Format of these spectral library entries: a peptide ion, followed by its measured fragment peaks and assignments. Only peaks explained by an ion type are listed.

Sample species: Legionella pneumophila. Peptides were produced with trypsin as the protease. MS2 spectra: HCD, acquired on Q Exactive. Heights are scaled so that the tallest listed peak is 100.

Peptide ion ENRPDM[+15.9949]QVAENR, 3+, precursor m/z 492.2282
[101.071]=9.0 <imm Q>, [102.055]=5.4 <a1>, [175.119]=10.4 <y1>,
[201.087]=3.2 <int(AE)>, [272.135]=8.0 <y2-NH3>, [289.162]=31.2 <y2>,
[297.635]=2.9 <b5-H2O²⁺>, [371.153]=11.1 <b6-H2O²⁺>, [382.183]=11.0 <b3-H2O>,
[400.194]=7.8 <b3>, [418.204]=16.6 <y3>, [444.188]=4.1 <b7²⁺>,
[472.215]=3.7 <y4-NH3>, [489.242]=100.0 <y4>, [588.310]=26.1 <y5>,
[594.263]=27.2 <b5-H2O>, [612.273]=8.2 <b5>, [699.341]=7.0 <y6-NH3>,
[716.369]=7.1 <y6>, [741.299]=11.5 <b6-H2O>, [759.308]=8.3 <b6>,
[823.370]=3.8 <b7-CH4SO>, [869.357]=10.8 <b7-H2O>, [887.368]=9.8 <b7>
Certainty: 99%

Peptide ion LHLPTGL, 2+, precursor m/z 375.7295
[110.072]=7.8 <imm H>, [132.102]=68.7 <y1>, [171.113]=7.7 <y2-H2O>,
[189.124]=55.4 <y2>, [223.155]=6.8 <a2>, [251.150]=69.6 <b2>,
[364.234]=100.0 <b3>, [369.213]=6.4 <y4-H2O>, [544.325]=7.6 <b5-H2O>,
[591.362]=8.1 <a6>, [601.346]=9.2 <b6-H2O>, [619.357]=18.6 <b6>
Certainty: 90%